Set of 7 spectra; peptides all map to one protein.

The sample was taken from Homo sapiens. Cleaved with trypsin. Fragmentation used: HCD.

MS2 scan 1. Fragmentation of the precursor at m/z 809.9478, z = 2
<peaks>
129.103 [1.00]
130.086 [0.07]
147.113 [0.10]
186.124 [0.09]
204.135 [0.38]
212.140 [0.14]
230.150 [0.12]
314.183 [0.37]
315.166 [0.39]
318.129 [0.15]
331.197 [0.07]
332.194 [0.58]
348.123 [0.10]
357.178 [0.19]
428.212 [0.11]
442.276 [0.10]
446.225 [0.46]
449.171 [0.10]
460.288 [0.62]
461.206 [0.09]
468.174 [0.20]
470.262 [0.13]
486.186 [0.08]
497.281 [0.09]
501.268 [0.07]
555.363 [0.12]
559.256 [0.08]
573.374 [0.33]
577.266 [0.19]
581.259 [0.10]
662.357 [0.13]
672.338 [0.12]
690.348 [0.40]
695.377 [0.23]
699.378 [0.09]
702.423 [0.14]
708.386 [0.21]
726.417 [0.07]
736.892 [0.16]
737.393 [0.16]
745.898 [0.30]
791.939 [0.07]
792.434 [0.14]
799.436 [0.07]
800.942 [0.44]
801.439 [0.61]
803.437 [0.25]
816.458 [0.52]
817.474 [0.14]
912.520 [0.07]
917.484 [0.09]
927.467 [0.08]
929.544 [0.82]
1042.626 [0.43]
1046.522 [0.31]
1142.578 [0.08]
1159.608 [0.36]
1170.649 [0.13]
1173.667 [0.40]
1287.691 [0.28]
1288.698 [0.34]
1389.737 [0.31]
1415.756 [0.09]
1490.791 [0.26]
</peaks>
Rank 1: KTTDMILNEIKQGK
Est. probability: 99%
Other candidates: none
What each peak is:
<peaks>
129.103 [1.00] = y1-H2O
130.086 [0.07] = y1-NH3
147.113 [0.10] = y1
186.124 [0.09] = y2-H2O
204.135 [0.38] = y2
212.140 [0.14] = b2-H2O
230.150 [0.12] = b2
314.183 [0.37] = y3-H2O
315.166 [0.39] = y3-NH3
318.129 [0.15] = TTD internal
331.197 [0.07] = b3
332.194 [0.58] = y3
348.123 [0.10] = TDM internal
357.178 [0.19] = LNE internal
428.212 [0.11] = b4-H2O
442.276 [0.10] = y4-H2O
446.225 [0.46] = b4
449.171 [0.10] = TTDM internal
460.288 [0.62] = y4
461.206 [0.09] = TDMI internal
468.174 [0.20] = unknown
470.262 [0.13] = ILNE internal
486.186 [0.08] = unknown
497.281 [0.09] = unknown
501.268 [0.07] = unknown
555.363 [0.12] = unknown
559.256 [0.08] = b5-H2O
573.374 [0.33] = y5
577.266 [0.19] = b5
581.259 [0.10] = unknown
662.357 [0.13] = a6
672.338 [0.12] = b6-H2O
690.348 [0.40] = b6
695.377 [0.23] = y12++
699.378 [0.09] = b12-H2O++
702.423 [0.14] = y6
708.386 [0.21] = b12++
726.417 [0.07] = unknown
736.892 [0.16] = b13++
737.393 [0.16] = y13-NH3++
745.898 [0.30] = y13++
791.939 [0.07] = unknown
792.434 [0.14] = unknown
799.436 [0.07] = y7-NH3
800.942 [0.44] = precursor-H2O++
801.439 [0.61] = precursor-NH3++
803.437 [0.25] = b7
816.458 [0.52] = y7
817.474 [0.14] = unknown
912.520 [0.07] = y8-NH3
917.484 [0.09] = b8
927.467 [0.08] = unknown
929.544 [0.82] = y8
1042.626 [0.43] = y9
1046.522 [0.31] = b9
1142.578 [0.08] = b10-NH3
1159.608 [0.36] = b10
1170.649 [0.13] = unknown
1173.667 [0.40] = y10
1287.691 [0.28] = b11
1288.698 [0.34] = y11
1389.737 [0.31] = y12
1415.756 [0.09] = b12
1490.791 [0.26] = y13
</peaks>

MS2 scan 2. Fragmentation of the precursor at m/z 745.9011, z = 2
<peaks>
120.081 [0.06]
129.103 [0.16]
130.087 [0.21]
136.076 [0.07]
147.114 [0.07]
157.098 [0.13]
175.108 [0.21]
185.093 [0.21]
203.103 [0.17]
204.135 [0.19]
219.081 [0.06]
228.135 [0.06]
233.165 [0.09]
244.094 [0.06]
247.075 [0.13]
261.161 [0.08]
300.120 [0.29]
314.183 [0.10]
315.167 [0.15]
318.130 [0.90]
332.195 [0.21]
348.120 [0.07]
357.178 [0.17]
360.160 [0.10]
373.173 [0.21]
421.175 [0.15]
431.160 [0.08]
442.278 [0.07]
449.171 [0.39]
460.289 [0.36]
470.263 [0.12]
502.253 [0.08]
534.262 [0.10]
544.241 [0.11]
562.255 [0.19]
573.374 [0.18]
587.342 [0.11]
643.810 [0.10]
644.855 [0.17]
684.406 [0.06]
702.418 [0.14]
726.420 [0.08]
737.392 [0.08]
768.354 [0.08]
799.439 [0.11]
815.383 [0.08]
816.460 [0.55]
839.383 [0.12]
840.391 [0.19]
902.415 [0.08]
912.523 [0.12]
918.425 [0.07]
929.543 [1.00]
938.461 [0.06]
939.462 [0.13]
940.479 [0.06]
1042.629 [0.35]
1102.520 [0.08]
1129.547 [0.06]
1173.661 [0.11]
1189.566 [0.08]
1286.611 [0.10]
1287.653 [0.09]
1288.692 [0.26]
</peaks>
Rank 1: TTDMILNEIKQGK
Est. probability: 99%
Other candidates: none
What each peak is:
<peaks>
120.081 [0.06] = unknown
129.103 [0.16] = y1-H2O
130.087 [0.21] = y1-NH3
136.076 [0.07] = unknown
147.114 [0.07] = y1
157.098 [0.13] = unknown
175.108 [0.21] = a2
185.093 [0.21] = b2-H2O
203.103 [0.17] = b2
204.135 [0.19] = y2
219.081 [0.06] = DM-CO internal
228.135 [0.06] = LN internal
233.165 [0.09] = unknown
244.094 [0.06] = NE internal
247.075 [0.13] = DM internal
261.161 [0.08] = unknown
300.120 [0.29] = b3-H2O
314.183 [0.10] = y3-H2O
315.167 [0.15] = y3-NH3
318.130 [0.90] = b3
332.195 [0.21] = y3
348.120 [0.07] = unknown
357.178 [0.17] = LNE internal
360.160 [0.10] = DMI internal
373.173 [0.21] = unknown
421.175 [0.15] = a4
431.160 [0.08] = b4-H2O
442.278 [0.07] = y4-H2O
449.171 [0.39] = b4
460.289 [0.36] = y4
470.263 [0.12] = ILNE internal
502.253 [0.08] = unknown
534.262 [0.10] = a5
544.241 [0.11] = b5-H2O
562.255 [0.19] = b5
573.374 [0.18] = y5
587.342 [0.11] = y10++
643.810 [0.10] = unknown
644.855 [0.17] = y11++
684.406 [0.06] = y6-H2O
702.418 [0.14] = y6
726.420 [0.08] = unknown
737.392 [0.08] = precursor-NH3++
768.354 [0.08] = unknown
799.439 [0.11] = y7-NH3
815.383 [0.08] = unknown
816.460 [0.55] = y7
839.383 [0.12] = unknown
840.391 [0.19] = unknown
902.415 [0.08] = unknown
912.523 [0.12] = y8-NH3
918.425 [0.07] = b8
929.543 [1.00] = y8
938.461 [0.06] = unknown
939.462 [0.13] = unknown
940.479 [0.06] = unknown
1042.629 [0.35] = y9
1102.520 [0.08] = unknown
1129.547 [0.06] = unknown
1173.661 [0.11] = y10
1189.566 [0.08] = unknown
1286.611 [0.10] = unknown
1287.653 [0.09] = unknown
1288.692 [0.26] = y11
</peaks>

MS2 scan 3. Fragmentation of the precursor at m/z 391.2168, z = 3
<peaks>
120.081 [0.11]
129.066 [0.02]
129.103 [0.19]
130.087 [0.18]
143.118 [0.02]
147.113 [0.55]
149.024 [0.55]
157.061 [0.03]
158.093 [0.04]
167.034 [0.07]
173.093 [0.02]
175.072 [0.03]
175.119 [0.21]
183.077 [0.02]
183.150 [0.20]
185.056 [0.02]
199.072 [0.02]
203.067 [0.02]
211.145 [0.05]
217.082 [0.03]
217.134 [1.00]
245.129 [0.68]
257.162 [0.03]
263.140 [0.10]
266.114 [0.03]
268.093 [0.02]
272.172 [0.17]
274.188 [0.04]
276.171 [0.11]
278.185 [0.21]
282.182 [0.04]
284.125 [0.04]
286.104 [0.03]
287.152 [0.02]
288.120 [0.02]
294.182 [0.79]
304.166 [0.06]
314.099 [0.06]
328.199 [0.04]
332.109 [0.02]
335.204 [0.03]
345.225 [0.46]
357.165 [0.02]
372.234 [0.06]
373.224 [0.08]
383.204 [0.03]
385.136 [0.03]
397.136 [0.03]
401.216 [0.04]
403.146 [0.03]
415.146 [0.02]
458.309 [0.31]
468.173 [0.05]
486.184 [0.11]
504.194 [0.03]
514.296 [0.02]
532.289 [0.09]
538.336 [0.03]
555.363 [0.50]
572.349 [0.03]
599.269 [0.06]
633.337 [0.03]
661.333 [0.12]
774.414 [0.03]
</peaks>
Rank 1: N(+0.98)SEATLPIAVR
Est. probability: 99%
Other candidates: none
What each peak is:
<peaks>
120.081 [0.11] = unknown
129.066 [0.02] = unknown
129.103 [0.19] = unknown
130.087 [0.18] = unknown
143.118 [0.02] = unknown
147.113 [0.55] = unknown
149.024 [0.55] = unknown
157.061 [0.03] = unknown
158.093 [0.04] = y1-NH3
167.034 [0.07] = unknown
173.093 [0.02] = unknown
175.072 [0.03] = a2
175.119 [0.21] = y1
183.077 [0.02] = unknown
183.150 [0.20] = unknown
185.056 [0.02] = b2-H2O
199.072 [0.02] = unknown
203.067 [0.02] = b2
211.145 [0.05] = unknown
217.082 [0.03] = unknown
217.134 [1.00] = unknown
245.129 [0.68] = unknown
257.162 [0.03] = y2-NH3
263.140 [0.10] = unknown
266.114 [0.03] = unknown
268.093 [0.02] = unknown
272.172 [0.17] = unknown
274.188 [0.04] = y2
276.171 [0.11] = unknown
278.185 [0.21] = y5++
282.182 [0.04] = PIA internal
284.125 [0.04] = unknown
286.104 [0.03] = unknown
287.152 [0.02] = unknown
288.120 [0.02] = SEA internal
294.182 [0.79] = unknown
304.166 [0.06] = unknown
314.099 [0.06] = b3-H2O
328.199 [0.04] = y3-NH3
332.109 [0.02] = b3
335.204 [0.03] = unknown
345.225 [0.46] = y3
357.165 [0.02] = unknown
372.234 [0.06] = unknown
373.224 [0.08] = unknown
383.204 [0.03] = unknown
385.136 [0.03] = b4-H2O
397.136 [0.03] = unknown
401.216 [0.04] = unknown
403.146 [0.03] = b4
415.146 [0.02] = unknown
458.309 [0.31] = y4
468.173 [0.05] = unknown
486.184 [0.11] = b5-H2O
504.194 [0.03] = b5
514.296 [0.02] = unknown
532.289 [0.09] = unknown
538.336 [0.03] = y5-NH3
555.363 [0.50] = y5
572.349 [0.03] = unknown
599.269 [0.06] = b6-H2O
633.337 [0.03] = unknown
661.333 [0.12] = unknown
774.414 [0.03] = unknown
</peaks>

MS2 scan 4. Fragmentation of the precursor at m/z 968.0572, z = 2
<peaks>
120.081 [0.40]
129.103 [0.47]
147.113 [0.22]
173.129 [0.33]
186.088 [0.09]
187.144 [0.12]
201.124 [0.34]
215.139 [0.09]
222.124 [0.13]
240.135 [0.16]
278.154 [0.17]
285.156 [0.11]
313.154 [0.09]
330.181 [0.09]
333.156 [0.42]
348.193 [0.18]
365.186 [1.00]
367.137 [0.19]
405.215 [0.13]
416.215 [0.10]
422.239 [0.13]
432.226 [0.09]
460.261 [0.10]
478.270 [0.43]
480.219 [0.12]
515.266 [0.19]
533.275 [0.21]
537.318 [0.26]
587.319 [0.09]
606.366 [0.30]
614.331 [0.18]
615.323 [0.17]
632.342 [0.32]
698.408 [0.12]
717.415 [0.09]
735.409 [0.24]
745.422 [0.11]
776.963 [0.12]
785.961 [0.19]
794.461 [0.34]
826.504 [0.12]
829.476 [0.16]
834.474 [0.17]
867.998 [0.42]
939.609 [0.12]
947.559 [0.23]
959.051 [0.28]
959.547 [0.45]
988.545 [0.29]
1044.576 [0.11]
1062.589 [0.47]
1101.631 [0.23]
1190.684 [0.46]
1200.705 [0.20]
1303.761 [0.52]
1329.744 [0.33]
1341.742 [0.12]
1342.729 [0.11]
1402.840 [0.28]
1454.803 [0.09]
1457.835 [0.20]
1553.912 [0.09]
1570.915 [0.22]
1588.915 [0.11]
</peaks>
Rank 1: SLFGQVLKDIVEKISMK
Est. probability: 99%
Other candidates: none
What each peak is:
<peaks>
120.081 [0.40] = F immonium
129.103 [0.47] = y1-H2O
147.113 [0.22] = y1
173.129 [0.33] = a2
186.088 [0.09] = GQ internal
187.144 [0.12] = unknown
201.124 [0.34] = b2
215.139 [0.09] = unknown
222.124 [0.13] = unknown
240.135 [0.16] = unknown
278.154 [0.17] = y2
285.156 [0.11] = GQV internal
313.154 [0.09] = unknown
330.181 [0.09] = b3-H2O
333.156 [0.42] = FGQ internal
348.193 [0.18] = b3
365.186 [1.00] = y3
367.137 [0.19] = unknown
405.215 [0.13] = b4
416.215 [0.10] = unknown
422.239 [0.13] = unknown
432.226 [0.09] = FGQV internal
460.261 [0.10] = y4-H2O
478.270 [0.43] = y4
480.219 [0.12] = unknown
515.266 [0.19] = b5-H2O
533.275 [0.21] = b5
537.318 [0.26] = unknown
587.319 [0.09] = unknown
606.366 [0.30] = y5
614.331 [0.18] = b6-H2O
615.323 [0.17] = unknown
632.342 [0.32] = b6
698.408 [0.12] = unknown
717.415 [0.09] = unknown
735.409 [0.24] = y6
745.422 [0.11] = b7
776.963 [0.12] = b14-H2O++
785.961 [0.19] = b14++
794.461 [0.34] = y14++
826.504 [0.12] = unknown
829.476 [0.16] = b15++
834.474 [0.17] = y7
867.998 [0.42] = y15++
939.609 [0.12] = unknown
947.559 [0.23] = y8
959.051 [0.28] = precursor-H2O++
959.547 [0.45] = precursor-NH3++
988.545 [0.29] = b9
1044.576 [0.11] = y9-H2O
1062.589 [0.47] = y9
1101.631 [0.23] = b10
1190.684 [0.46] = y10
1200.705 [0.20] = b11
1303.761 [0.52] = y11
1329.744 [0.33] = b12
1341.742 [0.12] = unknown
1342.729 [0.11] = unknown
1402.840 [0.28] = y12
1454.803 [0.09] = unknown
1457.835 [0.20] = b13
1553.912 [0.09] = b14-NH3
1570.915 [0.22] = b14
1588.915 [0.11] = unknown
</peaks>

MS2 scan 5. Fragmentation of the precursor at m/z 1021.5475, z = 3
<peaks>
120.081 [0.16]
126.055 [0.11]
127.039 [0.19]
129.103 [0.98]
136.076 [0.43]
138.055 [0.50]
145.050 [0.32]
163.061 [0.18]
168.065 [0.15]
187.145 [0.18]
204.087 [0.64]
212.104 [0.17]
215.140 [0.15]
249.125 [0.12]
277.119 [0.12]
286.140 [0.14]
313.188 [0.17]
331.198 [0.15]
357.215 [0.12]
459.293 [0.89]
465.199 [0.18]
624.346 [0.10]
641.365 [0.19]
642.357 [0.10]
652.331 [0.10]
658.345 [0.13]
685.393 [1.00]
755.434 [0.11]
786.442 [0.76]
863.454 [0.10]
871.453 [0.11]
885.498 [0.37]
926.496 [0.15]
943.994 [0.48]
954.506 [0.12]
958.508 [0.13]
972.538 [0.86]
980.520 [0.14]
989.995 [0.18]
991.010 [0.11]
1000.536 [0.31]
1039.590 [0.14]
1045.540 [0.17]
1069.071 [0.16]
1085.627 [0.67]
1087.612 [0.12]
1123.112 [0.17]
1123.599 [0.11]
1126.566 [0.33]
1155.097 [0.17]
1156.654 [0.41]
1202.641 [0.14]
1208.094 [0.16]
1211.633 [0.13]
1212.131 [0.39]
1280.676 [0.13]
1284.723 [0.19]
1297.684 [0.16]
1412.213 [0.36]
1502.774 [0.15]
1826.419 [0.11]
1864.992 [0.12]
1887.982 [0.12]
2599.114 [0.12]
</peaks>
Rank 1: IKDNGIIGDIYSTGLAM(+15.99)QALSVTPEPSKK
Est. probability: 99%
Other candidates: none
What each peak is:
<peaks>
120.081 [0.16] = unknown
126.055 [0.11] = unknown
127.039 [0.19] = unknown
129.103 [0.98] = y1-H2O
136.076 [0.43] = Y immonium
138.055 [0.50] = unknown
145.050 [0.32] = unknown
163.061 [0.18] = unknown
168.065 [0.15] = unknown
187.145 [0.18] = unknown
204.087 [0.64] = unknown
212.104 [0.17] = unknown
215.140 [0.15] = unknown
249.125 [0.12] = unknown
277.119 [0.12] = unknown
286.140 [0.14] = IGD internal
313.188 [0.17] = QAL internal
331.198 [0.15] = unknown
357.215 [0.12] = b3
459.293 [0.89] = y4
465.199 [0.18] = unknown
624.346 [0.10] = b6-NH3
641.365 [0.19] = b6
642.357 [0.10] = unknown
652.331 [0.10] = unknown
658.345 [0.13] = unknown
685.393 [1.00] = y6
755.434 [0.11] = unknown
786.442 [0.76] = y7
863.454 [0.10] = unknown
871.453 [0.11] = unknown
885.498 [0.37] = y8
926.496 [0.15] = b9
943.994 [0.48] = unknown
954.506 [0.12] = unknown
958.508 [0.13] = unknown
972.538 [0.86] = y9
980.520 [0.14] = unknown
989.995 [0.18] = unknown
991.010 [0.11] = unknown
1000.536 [0.31] = unknown
1039.590 [0.14] = b10
1045.540 [0.17] = unknown
1069.071 [0.16] = y20++
1085.627 [0.67] = y10
1087.612 [0.12] = unknown
1123.112 [0.17] = unknown
1123.599 [0.11] = unknown
1126.566 [0.33] = y21++
1155.097 [0.17] = y22++
1156.654 [0.41] = y11
1202.641 [0.14] = b11
1208.094 [0.16] = unknown
1211.633 [0.13] = y23++
1212.131 [0.39] = unknown
1280.676 [0.13] = unknown
1284.723 [0.19] = y12
1297.684 [0.16] = unknown
1412.213 [0.36] = unknown
1502.774 [0.15] = y14
1826.419 [0.11] = unknown
1864.992 [0.12] = unknown
1887.982 [0.12] = unknown
2599.114 [0.12] = unknown
</peaks>

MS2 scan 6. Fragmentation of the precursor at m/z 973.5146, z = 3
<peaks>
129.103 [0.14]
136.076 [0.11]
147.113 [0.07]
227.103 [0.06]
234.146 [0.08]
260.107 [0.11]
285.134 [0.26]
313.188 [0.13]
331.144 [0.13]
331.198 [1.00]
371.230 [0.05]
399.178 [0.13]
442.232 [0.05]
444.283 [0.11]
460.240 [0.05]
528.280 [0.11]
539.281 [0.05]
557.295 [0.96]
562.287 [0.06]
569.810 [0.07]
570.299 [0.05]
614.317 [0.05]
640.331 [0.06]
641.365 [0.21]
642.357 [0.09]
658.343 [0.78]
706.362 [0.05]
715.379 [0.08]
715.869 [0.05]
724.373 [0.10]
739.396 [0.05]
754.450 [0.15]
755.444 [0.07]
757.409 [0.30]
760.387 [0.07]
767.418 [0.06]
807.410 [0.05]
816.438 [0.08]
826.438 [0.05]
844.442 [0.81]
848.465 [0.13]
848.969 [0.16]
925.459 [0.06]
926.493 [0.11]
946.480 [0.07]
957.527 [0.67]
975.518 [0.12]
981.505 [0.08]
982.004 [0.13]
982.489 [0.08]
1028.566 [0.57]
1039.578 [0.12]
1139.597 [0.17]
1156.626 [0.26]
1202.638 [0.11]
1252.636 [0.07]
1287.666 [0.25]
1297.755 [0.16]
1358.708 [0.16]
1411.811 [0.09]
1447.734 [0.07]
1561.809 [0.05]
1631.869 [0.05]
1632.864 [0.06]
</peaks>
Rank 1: IKDNGIIGDIYSTGLAMQALSVTPEPSK
Est. probability: 99%
Other candidates: none
What each peak is:
<peaks>
129.103 [0.14] = y1-H2O
136.076 [0.11] = Y immonium
147.113 [0.07] = y1
227.103 [0.06] = PE internal
234.146 [0.08] = y2
260.107 [0.11] = MQ internal
285.134 [0.26] = unknown
313.188 [0.13] = y3-H2O
331.144 [0.13] = AMQ internal
331.198 [1.00] = y3
371.230 [0.05] = ALSV internal
399.178 [0.13] = unknown
442.232 [0.05] = y4-H2O
444.283 [0.11] = unknown
460.240 [0.05] = y4
528.280 [0.11] = b5
539.281 [0.05] = y5-H2O
557.295 [0.96] = y5
562.287 [0.06] = unknown
569.810 [0.07] = y11-H2O++
570.299 [0.05] = y11-NH3++
614.317 [0.05] = unknown
640.331 [0.06] = y6-H2O
641.365 [0.21] = b6
642.357 [0.09] = unknown
658.343 [0.78] = y6
706.362 [0.05] = unknown
715.379 [0.08] = b14-H2O++
715.869 [0.05] = b14-NH3++
724.373 [0.10] = b14++
739.396 [0.05] = y7-H2O
754.450 [0.15] = b7
755.444 [0.07] = unknown
757.409 [0.30] = y7
760.387 [0.07] = unknown
767.418 [0.06] = unknown
807.410 [0.05] = unknown
816.438 [0.08] = b16++
826.438 [0.05] = y8-H2O
844.442 [0.81] = y8
848.465 [0.13] = unknown
848.969 [0.16] = unknown
925.459 [0.06] = unknown
926.493 [0.11] = b9
946.480 [0.07] = unknown
957.527 [0.67] = y9
975.518 [0.12] = unknown
981.505 [0.08] = b19++
982.004 [0.13] = b19++ isotope
982.489 [0.08] = unknown
1028.566 [0.57] = y10
1039.578 [0.12] = b10
1139.597 [0.17] = y22++
1156.626 [0.26] = y11
1202.638 [0.11] = b11
1252.636 [0.07] = unknown
1287.666 [0.25] = y12
1297.755 [0.16] = unknown
1358.708 [0.16] = y13
1411.811 [0.09] = unknown
1447.734 [0.07] = b14
1561.809 [0.05] = unknown
1631.869 [0.05] = b16
1632.864 [0.06] = b16 isotope
</peaks>

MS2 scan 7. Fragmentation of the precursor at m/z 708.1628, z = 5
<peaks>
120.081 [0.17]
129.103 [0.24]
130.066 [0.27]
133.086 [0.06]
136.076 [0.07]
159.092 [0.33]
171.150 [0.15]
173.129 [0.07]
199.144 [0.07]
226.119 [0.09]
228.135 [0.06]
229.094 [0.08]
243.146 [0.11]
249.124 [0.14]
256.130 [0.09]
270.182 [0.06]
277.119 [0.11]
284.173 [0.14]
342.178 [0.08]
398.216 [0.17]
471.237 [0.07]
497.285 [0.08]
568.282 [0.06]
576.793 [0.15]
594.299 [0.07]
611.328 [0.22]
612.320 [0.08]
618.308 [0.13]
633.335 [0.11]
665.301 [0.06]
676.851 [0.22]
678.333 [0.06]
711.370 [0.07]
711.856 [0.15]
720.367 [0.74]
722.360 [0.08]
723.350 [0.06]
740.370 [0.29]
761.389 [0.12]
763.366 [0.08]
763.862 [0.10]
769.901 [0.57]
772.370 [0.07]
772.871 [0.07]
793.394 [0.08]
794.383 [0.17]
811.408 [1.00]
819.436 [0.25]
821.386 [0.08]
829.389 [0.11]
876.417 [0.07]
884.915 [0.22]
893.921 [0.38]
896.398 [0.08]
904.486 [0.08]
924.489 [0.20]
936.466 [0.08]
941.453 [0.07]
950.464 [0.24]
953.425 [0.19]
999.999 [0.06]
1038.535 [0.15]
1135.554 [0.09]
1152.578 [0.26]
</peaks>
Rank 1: KNPMFKFETTMTSWGLVVSSINNIAENVNHK
Est. probability: 99%
Other candidates: none
What each peak is:
<peaks>
120.081 [0.17] = F immonium
129.103 [0.24] = y1-H2O
130.066 [0.27] = unknown
133.086 [0.06] = unknown
136.076 [0.07] = unknown
159.092 [0.33] = W immonium
171.150 [0.15] = VV-CO internal
173.129 [0.07] = unknown
199.144 [0.07] = VV internal
226.119 [0.09] = b2-NH3
228.135 [0.06] = IN internal
229.094 [0.08] = NN internal
243.146 [0.11] = b2
249.124 [0.14] = FE-CO internal
256.130 [0.09] = unknown
270.182 [0.06] = GLV internal
277.119 [0.11] = FE internal
284.173 [0.14] = y2
342.178 [0.08] = INN internal
398.216 [0.17] = y3
471.237 [0.07] = b4
497.285 [0.08] = y4
568.282 [0.06] = y10-NH3++
576.793 [0.15] = y10++
594.299 [0.07] = y5-NH3
611.328 [0.22] = y5
612.320 [0.08] = unknown
618.308 [0.13] = b5
633.335 [0.11] = y11++
665.301 [0.06] = unknown
676.851 [0.22] = y12++
678.333 [0.06] = b11++
711.370 [0.07] = unknown
711.856 [0.15] = y13-NH3++
720.367 [0.74] = y13++
722.360 [0.08] = y6-H2O
723.350 [0.06] = y6-NH3
740.370 [0.29] = y6
761.389 [0.12] = y14-NH3++
763.366 [0.08] = b13-H2O++
763.862 [0.10] = b13-NH3++
769.901 [0.57] = y14++
772.370 [0.07] = b13++
772.871 [0.07] = b13++ isotope
793.394 [0.08] = y7-H2O
794.383 [0.17] = y7-NH3
811.408 [1.00] = y7
819.436 [0.25] = y15++
821.386 [0.08] = unknown
829.389 [0.11] = unknown
876.417 [0.07] = unknown
884.915 [0.22] = b15-H2O++
893.921 [0.38] = b15++
896.398 [0.08] = unknown
904.486 [0.08] = y17++
924.489 [0.20] = y8
936.466 [0.08] = unknown
941.453 [0.07] = b16-H2O++
950.464 [0.24] = b16++
953.425 [0.19] = unknown
999.999 [0.06] = b17++
1038.535 [0.15] = y9
1135.554 [0.09] = y10-NH3
1152.578 [0.26] = y10
</peaks>

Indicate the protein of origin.
Cobalamin binding intrinsic factor (CBLIF, P27352).

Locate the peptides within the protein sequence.
NSEATLPIAVR (146-156), SLFGQVLKDIVEKISMK (197-213), IKDNGIIGDIYSTGLAMQALSVTPEPSK (214-241), IKDNGIIGDIYSTGLAMQALSVTPEPSKK (214-242), KTTDMILNEIKQGK (248-261), TTDMILNEIKQGK (249-261), KNPMFKFETTMTSWGLVVSSINNIAENVNHK (353-383).

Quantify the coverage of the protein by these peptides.
The peptides cover 102 of the 417 residues, i.e. 24%.